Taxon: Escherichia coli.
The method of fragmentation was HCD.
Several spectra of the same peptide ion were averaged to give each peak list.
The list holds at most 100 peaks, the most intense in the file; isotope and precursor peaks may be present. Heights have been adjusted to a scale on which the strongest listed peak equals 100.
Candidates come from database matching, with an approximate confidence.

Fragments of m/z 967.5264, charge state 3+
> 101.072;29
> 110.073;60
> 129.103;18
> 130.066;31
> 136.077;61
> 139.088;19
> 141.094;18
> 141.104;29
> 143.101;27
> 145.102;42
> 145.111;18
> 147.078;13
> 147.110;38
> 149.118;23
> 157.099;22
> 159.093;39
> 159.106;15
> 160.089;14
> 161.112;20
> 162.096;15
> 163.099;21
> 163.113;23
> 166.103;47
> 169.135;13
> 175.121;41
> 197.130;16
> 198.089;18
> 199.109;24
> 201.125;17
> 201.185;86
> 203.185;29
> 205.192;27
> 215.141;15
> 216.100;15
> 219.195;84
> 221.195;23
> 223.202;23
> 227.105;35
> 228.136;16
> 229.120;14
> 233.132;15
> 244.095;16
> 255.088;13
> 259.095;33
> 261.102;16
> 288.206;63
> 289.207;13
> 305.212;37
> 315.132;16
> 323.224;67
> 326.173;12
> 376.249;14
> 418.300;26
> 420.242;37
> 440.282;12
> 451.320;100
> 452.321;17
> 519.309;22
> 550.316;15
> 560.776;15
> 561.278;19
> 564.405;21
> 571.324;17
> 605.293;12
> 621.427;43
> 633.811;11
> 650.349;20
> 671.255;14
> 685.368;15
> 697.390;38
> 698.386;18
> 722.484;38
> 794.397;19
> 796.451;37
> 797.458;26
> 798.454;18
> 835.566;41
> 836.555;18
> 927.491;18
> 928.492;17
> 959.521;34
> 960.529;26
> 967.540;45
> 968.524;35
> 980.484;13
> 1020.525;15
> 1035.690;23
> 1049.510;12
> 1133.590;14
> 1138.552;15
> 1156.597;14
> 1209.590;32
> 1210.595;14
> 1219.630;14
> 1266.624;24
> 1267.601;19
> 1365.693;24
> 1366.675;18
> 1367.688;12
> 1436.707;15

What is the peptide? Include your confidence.
[iTRAQ8plex]-DVMGSWSAAGVADQSVTVLTGIK[iTRAQ8plex] (99%)

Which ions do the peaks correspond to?
immonium Q: 101.072
immonium W: 159.093
AGV internal: 228.136
intact tag: 305.212
ADQ internal: 315.132
b1: 420.242
y1: 451.320
y1 isotope: 452.321
b2: 519.309
y2: 564.405
y3: 621.427
b3: 650.349
y4: 722.484
b5: 794.397
y5: 835.566
y5 isotope: 836.555
precursor(3+): 967.540
b6: 980.484
y7: 1035.690
b7-H2O: 1049.510
b8: 1138.552
b9: 1209.590
b9 isotope: 1210.595
b10: 1266.624
b11: 1365.693
b11 isotope: 1366.675
b11 2nd isotope: 1367.688
b12: 1436.707

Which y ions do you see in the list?
y1, y2, y3, y4, y5 and y7.